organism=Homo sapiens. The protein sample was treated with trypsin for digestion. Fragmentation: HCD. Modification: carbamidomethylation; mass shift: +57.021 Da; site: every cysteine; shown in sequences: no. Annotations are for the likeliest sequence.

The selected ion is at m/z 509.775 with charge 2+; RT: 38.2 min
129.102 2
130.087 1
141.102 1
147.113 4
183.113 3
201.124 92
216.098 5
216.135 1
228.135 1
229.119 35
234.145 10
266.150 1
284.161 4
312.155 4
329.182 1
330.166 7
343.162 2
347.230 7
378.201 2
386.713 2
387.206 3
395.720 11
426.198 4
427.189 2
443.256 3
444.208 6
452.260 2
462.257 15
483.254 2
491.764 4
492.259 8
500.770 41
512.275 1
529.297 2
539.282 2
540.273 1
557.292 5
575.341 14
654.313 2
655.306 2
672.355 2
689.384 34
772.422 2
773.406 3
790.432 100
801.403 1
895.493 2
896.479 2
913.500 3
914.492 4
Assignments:
ion	m/z
y1-H2O	129.102
y1-NH3	130.087
y1	147.113
a2	201.124
internal TN	216.098
y2-H2O	216.135
internal NI	228.135
b2	229.119
y2	234.145
b3-H2O	312.155
internal LTN	329.182
b3	330.166
internal NID	343.162
y3	347.230
y7-H2O++	386.713
y7-NH3++	387.206
y7++	395.720
b4-H2O	426.198
y8-H2O++	443.256
b4	444.208
y8++	452.260
y4	462.257
precursor-H2O++	500.770
a5	529.297
b5-H2O	539.282
b5	557.292
y5	575.341
b6-H2O	654.313
y6-NH3	672.355
y6	689.384
y7-H2O	772.422
y7-NH3	773.406
y7	790.432
Best hit: N[+0.9840]LTNIDISK
Chance of being right: 99%
Calculated monoisotopic mass: 1017.5342 Da
Bonds covered: 8 of 8
Protein: Toll-like receptor 2 (TLR2, O60603)
Stretches of unproven order: none